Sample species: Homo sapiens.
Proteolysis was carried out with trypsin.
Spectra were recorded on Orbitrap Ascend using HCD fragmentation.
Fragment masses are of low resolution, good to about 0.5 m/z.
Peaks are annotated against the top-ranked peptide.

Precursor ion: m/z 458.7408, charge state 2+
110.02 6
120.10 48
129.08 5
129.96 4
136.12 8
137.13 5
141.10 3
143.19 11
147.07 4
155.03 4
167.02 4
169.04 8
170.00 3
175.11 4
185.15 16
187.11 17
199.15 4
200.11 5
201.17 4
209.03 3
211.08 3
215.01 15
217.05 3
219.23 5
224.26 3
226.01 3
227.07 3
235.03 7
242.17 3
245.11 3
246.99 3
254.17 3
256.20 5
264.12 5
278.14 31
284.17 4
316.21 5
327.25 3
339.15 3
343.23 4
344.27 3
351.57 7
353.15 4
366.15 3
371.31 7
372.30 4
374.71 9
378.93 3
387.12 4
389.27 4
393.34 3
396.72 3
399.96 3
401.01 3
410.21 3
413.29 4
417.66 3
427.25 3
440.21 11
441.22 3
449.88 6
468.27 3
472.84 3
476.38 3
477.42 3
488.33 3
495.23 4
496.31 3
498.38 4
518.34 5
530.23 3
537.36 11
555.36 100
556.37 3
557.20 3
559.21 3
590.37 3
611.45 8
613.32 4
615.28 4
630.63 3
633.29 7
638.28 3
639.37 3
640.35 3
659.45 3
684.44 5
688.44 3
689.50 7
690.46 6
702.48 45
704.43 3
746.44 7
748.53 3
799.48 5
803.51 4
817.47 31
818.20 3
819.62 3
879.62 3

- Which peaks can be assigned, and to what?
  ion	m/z
immonium F	120.10
y1	185.15
a2	187.11
b2	215.01
y5++	278.14
y2	284.17
y3	371.31
y4-H2O	440.21
y5-H2O	537.36
y5	555.36
y5 iso1	556.37
b6-H2O	615.28
b6	633.29
y6-H2O	684.44
y6	702.48
y7-H2O	799.48
y7	817.47

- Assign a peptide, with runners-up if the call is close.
  VDFPSSVR[+10.0083]
How sure: 0.99

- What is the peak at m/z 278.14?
  At m/z 278.14 the ion is y5++, which denotes the last 5 residues (PSSVR), charge 2+.

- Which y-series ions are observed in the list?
  y1, y2, y3, y5, y6 and y7.